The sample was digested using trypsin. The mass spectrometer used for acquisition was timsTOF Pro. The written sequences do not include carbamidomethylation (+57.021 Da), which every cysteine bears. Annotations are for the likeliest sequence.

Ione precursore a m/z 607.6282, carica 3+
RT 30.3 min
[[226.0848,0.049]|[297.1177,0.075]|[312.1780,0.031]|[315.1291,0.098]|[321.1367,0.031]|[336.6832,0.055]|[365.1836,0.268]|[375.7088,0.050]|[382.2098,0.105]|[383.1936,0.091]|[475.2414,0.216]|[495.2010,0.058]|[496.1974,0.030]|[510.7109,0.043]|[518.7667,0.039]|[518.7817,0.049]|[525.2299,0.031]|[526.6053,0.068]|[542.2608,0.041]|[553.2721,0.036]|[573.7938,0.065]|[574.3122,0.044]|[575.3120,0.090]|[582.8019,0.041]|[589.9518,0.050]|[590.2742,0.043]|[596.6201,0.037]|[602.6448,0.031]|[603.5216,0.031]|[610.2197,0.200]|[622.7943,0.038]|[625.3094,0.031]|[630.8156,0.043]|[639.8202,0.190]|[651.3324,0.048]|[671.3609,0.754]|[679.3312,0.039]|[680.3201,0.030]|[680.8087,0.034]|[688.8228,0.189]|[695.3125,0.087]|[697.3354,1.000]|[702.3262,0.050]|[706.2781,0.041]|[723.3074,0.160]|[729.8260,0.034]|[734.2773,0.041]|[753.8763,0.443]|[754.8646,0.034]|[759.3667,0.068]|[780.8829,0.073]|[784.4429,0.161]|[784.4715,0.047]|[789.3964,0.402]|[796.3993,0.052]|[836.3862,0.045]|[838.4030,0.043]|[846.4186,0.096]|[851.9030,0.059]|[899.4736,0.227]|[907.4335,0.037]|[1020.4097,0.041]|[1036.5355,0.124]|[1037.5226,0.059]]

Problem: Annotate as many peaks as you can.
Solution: b(2)-H2O (226.08) | b(3)-H2O (297.12) | y(2) (312.18) | b(3) (315.13) | y(3) (475.24) | b(9)-NH3++ (510.71) | y(8)++ (518.77) | b(5)-H2O (525.23) | y(9)-H2O++ (573.79) | y(4) (574.31) | y(9)++ (582.80) | y(10)-H2O++ (630.82) | y(10)++ (639.82) | y(5) (671.36) | y(11)-NH3++ (688.82) | y(11)++ (697.34) | y(12)++ (753.88) | y(13)-NH3++ (780.88) | y(6) (784.44) | y(13)++ (789.40) | y(14)++ (846.42) | y(7) (899.47) | b(9)-NH3 (1020.41) | y(8) (1036.54)

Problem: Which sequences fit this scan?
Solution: ENAIDNQHDLPVYHR
Estimated confidence: 0.99

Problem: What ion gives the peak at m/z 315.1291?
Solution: That peak, m/z 315.1291, is b(3): the first 3 residues (ENA), charge 1+.